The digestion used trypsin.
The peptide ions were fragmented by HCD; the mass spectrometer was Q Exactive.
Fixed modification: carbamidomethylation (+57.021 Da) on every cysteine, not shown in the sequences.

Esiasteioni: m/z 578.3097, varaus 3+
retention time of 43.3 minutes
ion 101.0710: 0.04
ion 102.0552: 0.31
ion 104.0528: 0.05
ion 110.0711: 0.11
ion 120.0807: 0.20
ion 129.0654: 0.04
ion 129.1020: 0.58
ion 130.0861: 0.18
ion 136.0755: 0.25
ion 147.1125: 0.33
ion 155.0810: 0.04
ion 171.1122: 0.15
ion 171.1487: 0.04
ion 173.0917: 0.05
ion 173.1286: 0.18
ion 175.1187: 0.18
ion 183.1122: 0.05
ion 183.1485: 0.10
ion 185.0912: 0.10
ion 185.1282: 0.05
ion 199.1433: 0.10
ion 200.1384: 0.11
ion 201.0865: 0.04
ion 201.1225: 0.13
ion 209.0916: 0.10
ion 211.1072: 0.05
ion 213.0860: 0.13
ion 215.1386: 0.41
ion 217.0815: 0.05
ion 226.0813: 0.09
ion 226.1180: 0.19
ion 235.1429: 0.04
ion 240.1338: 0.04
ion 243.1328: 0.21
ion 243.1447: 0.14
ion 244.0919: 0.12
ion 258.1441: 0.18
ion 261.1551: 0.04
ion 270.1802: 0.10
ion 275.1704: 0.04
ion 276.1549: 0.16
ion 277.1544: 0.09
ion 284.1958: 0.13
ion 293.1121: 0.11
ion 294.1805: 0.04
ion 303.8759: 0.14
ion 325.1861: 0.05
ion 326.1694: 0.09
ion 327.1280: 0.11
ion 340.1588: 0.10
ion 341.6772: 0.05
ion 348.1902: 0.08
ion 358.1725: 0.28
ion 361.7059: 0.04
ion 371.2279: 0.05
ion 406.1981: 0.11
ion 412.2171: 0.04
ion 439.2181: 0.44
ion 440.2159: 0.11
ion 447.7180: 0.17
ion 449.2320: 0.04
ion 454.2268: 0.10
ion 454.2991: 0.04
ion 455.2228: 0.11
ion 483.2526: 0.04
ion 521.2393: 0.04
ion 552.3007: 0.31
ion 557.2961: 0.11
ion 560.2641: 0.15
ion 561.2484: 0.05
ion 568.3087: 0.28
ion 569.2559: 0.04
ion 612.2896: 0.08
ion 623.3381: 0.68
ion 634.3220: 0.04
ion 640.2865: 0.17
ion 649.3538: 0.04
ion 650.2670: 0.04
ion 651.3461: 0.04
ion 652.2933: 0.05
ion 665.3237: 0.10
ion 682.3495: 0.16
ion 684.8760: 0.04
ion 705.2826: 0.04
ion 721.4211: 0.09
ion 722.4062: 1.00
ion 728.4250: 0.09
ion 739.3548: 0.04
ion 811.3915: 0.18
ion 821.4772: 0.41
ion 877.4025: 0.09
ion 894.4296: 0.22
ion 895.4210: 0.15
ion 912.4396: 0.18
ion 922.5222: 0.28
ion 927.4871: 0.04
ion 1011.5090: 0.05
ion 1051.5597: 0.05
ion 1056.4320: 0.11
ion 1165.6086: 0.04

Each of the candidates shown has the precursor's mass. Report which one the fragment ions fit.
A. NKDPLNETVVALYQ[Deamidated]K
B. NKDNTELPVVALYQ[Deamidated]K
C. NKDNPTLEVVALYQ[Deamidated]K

A. Matches among the b and y ions: 21 for A, 12 for B and 12 for C.

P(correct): 0.98
Peaks accounted for: 102.0552 -> E immonium; 129.1020 -> y1-H2O; 130.0861 -> y1-NH3; 136.0755 -> Y immonium; 147.1125 -> y1; 171.1122 -> int(VA); 171.1487 -> int(VV-CO); 173.1286 -> int(TV-CO); 183.1122 -> int(TV-H2O); 185.0912 -> int(DP-CO); 185.1282 -> int(AL); 199.1433 -> int(VV); 201.1225 -> int(TV); 213.0860 -> int(DP); 226.0813 -> int(NE-H2O); 226.1180 -> b2-NH3; 243.1447 -> b2; 244.0919 -> int(NE); 258.1441 -> y2-H2O; 270.1802 -> int(VVA); 276.1549 -> y2; 277.1544 -> int(LY); 284.1958 -> int(VAL); 293.1121 -> int(YQ[Deamidated]); 325.1861 -> int(PLN); 326.1694 -> int(DPL); 340.1588 -> b3-H2O; 341.6772 -> b6^2; 348.1902 -> int(ALY); 358.1725 -> b3; 361.7059 -> y6^2; 371.2279 -> int(TVVA); 406.1981 -> b7^2; 439.2181 -> y3; 440.2159 -> int(DPLN); 447.7180 -> b8-H2O^2; 454.2268 -> int(PLNE); 455.2228 -> b4; 552.3007 -> y4; 568.3087 -> b5; 623.3381 -> y5; 665.3237 -> b6-NH3; 682.3495 -> b6; 722.4062 -> y6; 811.3915 -> b7; 821.4772 -> y7; 894.4296 -> b8-H2O; 895.4210 -> b8-NH3; 912.4396 -> b8; 922.5222 -> y8; 1011.5090 -> b9; 1051.5597 -> y9; 1165.6086 -> y10